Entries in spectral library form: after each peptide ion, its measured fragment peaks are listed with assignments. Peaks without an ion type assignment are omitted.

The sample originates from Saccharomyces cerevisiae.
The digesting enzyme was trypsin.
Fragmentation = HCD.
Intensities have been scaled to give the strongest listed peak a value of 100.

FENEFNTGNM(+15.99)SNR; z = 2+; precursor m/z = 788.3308
120.081 ... 100% <Imm-F>
175.120 ... 29% <y1>
244.096 ... 40% <int. EN>
249.124 ... 37% <a2>
277.119 ... 43% <b2>
376.194 ... 22% <y3>
694.306 ... 40% <y6>
795.351 ... 35% <y7>
845.395 ... 37% <y8-CH4SO>
909.399 ... 54% <y8>
1056.466 ... 35% <y9>
Estimated confidence: high

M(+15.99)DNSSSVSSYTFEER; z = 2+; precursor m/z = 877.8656
175.120 ... 24% <y1>
199.073 ... 14% <b2-CH4SO>
202.083 ... 12% <int. NS>
263.070 ... 42% <b2>
304.164 ... 18% <y2>
313.118 ... 16% <b3-CH4SO>
377.117 ... 25% <b3>
433.208 ... 10% <y3>
464.144 ... 13% <b4>
580.275 ... 11% <y4>
681.330 ... 24% <y5>
844.394 ... 24% <y6>
931.412 ... 42% <y7>
1018.453 ... 100% <y8>
1099.512 ... 9% <y9-H2O>
1117.542 ... 32% <y9>
1204.553 ... 65% <y10>
1291.604 ... 34% <y11>
1378.642 ... 35% <y12>
1492.695 ... 16% <y13>
Estimated confidence: high